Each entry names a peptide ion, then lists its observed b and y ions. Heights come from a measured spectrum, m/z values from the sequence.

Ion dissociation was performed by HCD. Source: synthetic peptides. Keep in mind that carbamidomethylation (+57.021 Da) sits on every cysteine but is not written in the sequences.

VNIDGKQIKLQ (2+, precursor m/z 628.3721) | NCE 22
147.076 96 y1+
214.119 44 b2+
260.160 40 y2+
327.203 11 b3+
388.255 16 y3+
442.230 22 b4+
498.795 14 b9++
499.251 23 b5+
521.816 24 y9++
555.338 100 b10++
578.838 15 y10++
627.346 15 b6+
755.405 13 b7+
814.515 24 y7+
868.489 38 b8+
929.541 35 y8+
996.584 39 b9+
1042.625 12 y9+

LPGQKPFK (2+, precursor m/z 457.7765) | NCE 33
147.113 11 y1+
211.144 3 b2+
294.181 4 y2+
352.708 2 y6++
391.234 26 y3+
401.235 100 y7++
519.329 7 y4+
647.388 4 y5+
704.409 32 y6+
801.462 18 y7+

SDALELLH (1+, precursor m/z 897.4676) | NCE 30
156.077 100 y1+
203.066 6 b2+
269.161 60 y2+
274.103 43 b3+
382.245 33 y3+
387.187 31 b4+
511.287 15 y4+
516.230 93 b5+
629.314 57 b6+
695.409 8 y6+
742.398 10 b7+

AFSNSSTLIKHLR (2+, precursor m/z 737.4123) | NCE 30
175.119 32 y1+
219.113 41 b2+
288.203 14 y2+
306.145 11 b3+
420.188 4 b4+
425.262 52 y3+
507.220 10 b5+
527.822 12 y9++
553.357 58 y4+
584.844 19 y10++
628.359 100 y11++
666.441 39 y5+
701.894 18 y12++
779.525 29 y6+
880.573 41 y7+
921.468 5 b9+
967.605 57 y8+
1054.637 40 y9+
1168.680 28 y10+
1255.712 47 y11+
1299.706 7 b12+

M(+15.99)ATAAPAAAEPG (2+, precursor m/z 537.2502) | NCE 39
173.092 100 y2+
219.080 8 b2+
320.127 3 b3+
391.165 5 b4+
462.202 9 b5+
559.254 1 b6+
630.292 7 b7+
701.329 3 b8+

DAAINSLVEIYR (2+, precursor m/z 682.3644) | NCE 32
175.119 9 y1+
187.071 72 b2+
258.108 100 b3+
338.182 11 y2+
371.193 7 b4+
451.266 11 y3+
572.267 2 b6+
580.309 23 y4+
679.377 34 y5+
792.461 17 y6+
879.493 31 y7+
993.536 85 y8+
1106.620 17 y9+
1177.658 4 y10+

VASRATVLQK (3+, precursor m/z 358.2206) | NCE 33
147.113 51 y1+
171.113 8 b2+
258.145 52 b3+
275.171 11 y2+
293.669 1 b6++
388.255 8 y3+
414.246 3 b4+
451.775 10 y8++
487.293 47 y9++
586.331 100 b6+
659.409 3 y6+
685.399 6 b7+
798.483 3 b8+

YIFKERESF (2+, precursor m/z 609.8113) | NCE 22
166.086 3 y1+
253.118 3 y2+
277.155 41 b2+
382.161 2 y3+
398.203 4 y6++
424.223 9 b3+
471.738 100 y7++
483.756 8 b7++
527.272 21 b8++
528.280 18 y8++
538.262 8 y4+
552.318 3 b4+
667.305 28 y5+
681.361 5 b5+
795.400 28 y6+
837.462 3 b6+
942.468 88 y7+
966.504 2 b7+
1053.536 1 b8+
1055.552 2 y8+

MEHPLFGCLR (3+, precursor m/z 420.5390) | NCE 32
175.119 22 y1+
224.620 3 y3++
253.131 2 y4++
261.090 1 b2+
288.203 16 y2+
326.665 2 y5++
398.149 37 b3+
431.734 5 y7++
448.234 17 y3+
495.202 6 b4+
500.263 2 y8++
505.255 100 y4+
608.286 14 b5+
652.324 79 y5+
765.408 15 y6+
862.460 65 y7+

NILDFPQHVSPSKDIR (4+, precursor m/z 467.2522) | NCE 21
228.134 16 b2+
288.203 11 y2+
341.218 2 b3+
358.208 1 y6++
401.725 1 y7++
403.230 4 y3+
421.898 12 y11+++
451.259 1 y8++
470.921 21 y12+++
509.263 21 y13+++
519.788 2 y9++
546.958 100 y14+++
584.653 2 y15+++
632.344 26 y11++
705.878 12 y12++
715.410 2 y6+
763.392 11 y13++

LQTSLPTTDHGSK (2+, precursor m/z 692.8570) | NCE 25
242.150 35 b2+
291.166 1 y3+
343.198 10 b3+
421.704 3 y8++
428.225 7 y4+
430.230 6 b4+
543.314 10 b5+
572.286 13 y11++
636.315 7 y12++
842.400 100 y8+
955.484 12 y9+
1042.516 21 y10+
1143.564 60 y11+

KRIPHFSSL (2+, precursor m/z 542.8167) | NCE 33
110.071 6 imm. H
132.102 9 y1+
219.134 27 y2+
285.203 17 b2+
306.166 8 y3+
316.703 52 b5++
390.237 100 b6++
398.287 17 b3+
433.753 77 b7++
453.234 7 y4+
477.269 47 b8++
495.340 5 b4+
590.293 9 y5+
632.399 78 b5+
687.346 16 y6+
779.468 25 b6+
800.430 8 y7+
956.531 7 y8+

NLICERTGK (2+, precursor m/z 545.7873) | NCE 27
147.113 3 y1+
204.134 4 y2+
228.134 63 b2+
305.182 4 y3+
341.218 27 b3+
375.682 2 y6++
432.224 47 y7++
461.283 9 y4+
488.766 25 y8++
501.249 2 b4+
590.326 13 y5+
630.292 2 b5+
750.356 96 y6+
786.393 3 b6+
863.440 100 y7+
887.440 3 b7+
944.462 4 b8+
976.524 1 y8+